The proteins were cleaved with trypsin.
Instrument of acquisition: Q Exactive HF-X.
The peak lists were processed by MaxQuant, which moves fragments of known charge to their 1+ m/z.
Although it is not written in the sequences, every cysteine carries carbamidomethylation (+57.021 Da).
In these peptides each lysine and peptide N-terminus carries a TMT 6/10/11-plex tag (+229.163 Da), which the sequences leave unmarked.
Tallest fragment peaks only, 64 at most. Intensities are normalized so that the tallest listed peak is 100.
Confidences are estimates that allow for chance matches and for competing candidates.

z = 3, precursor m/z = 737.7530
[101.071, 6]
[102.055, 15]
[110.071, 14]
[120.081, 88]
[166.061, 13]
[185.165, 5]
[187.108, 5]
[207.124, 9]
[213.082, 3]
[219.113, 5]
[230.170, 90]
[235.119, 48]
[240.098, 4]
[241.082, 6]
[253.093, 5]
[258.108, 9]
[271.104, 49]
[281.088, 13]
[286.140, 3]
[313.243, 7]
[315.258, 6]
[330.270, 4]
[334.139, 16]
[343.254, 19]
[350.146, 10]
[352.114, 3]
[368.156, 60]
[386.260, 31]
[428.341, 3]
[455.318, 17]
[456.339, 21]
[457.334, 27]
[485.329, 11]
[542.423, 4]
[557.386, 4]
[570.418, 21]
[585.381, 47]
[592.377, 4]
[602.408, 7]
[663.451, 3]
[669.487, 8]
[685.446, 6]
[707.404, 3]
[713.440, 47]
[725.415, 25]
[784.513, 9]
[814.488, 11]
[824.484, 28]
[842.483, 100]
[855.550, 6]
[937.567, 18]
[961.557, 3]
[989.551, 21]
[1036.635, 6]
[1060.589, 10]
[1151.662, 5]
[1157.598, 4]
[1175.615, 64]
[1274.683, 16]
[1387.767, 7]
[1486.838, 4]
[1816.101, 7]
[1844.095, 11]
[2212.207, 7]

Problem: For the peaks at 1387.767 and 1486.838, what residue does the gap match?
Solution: The residue mass of valine (V) is 99.068, which matches the gap of 99.071.

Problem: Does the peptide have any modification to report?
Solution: No reportable modification.

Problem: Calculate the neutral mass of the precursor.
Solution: Computed: 2210.237 Da. Method: (m/z − 1.00728) × 3.

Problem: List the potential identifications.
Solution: LLEQEFADVIVKPHD, 0.99

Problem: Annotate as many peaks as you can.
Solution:
ion	m/z
immonium Q	101.071
immonium E	102.055
immonium H	110.071
immonium F	120.081
internal PH-CO	207.124
internal FA	219.113
cleaved tag	230.170
internal PH	235.119
internal EQ-H2O	240.098
y2-H2O	253.093
internal EQ	258.108
y2	271.104
internal ADV	286.140
a1	315.258
internal FAD	334.139
b1	343.254
y3-H2O	350.146
y3	368.156
a2	428.341
internal KP	455.318
b2	456.339
internal VK	457.334
a3	557.386
internal IVK	570.418
b3	585.381
internal KPH	592.377
internal VIVK	669.487
a4	685.446
y4-H2O	707.404
b4	713.440
y4	725.415
a5	814.488
y5	824.484
b5	842.483
y6	937.567
a6	961.557
b6	989.551
y7	1036.635
b7	1060.589
y8	1151.662
b8-H2O	1157.598
b8	1175.615
b9	1274.683
b10	1387.767
b11	1486.838
a12	1816.101
b12	1844.095

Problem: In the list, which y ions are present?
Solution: y2, y3, y4, y5, y6, y7 and y8.

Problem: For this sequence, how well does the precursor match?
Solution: Theoretical m/z = 737.7524, thus error = +0.9 ppm.

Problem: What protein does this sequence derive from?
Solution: Cornulin (CRNN, Q9UBG3), residues 36 to 50.

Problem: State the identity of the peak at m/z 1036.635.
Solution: m/z 1036.635 represents y7, namely the last 7 residues (VIVKPHD), charge 1+.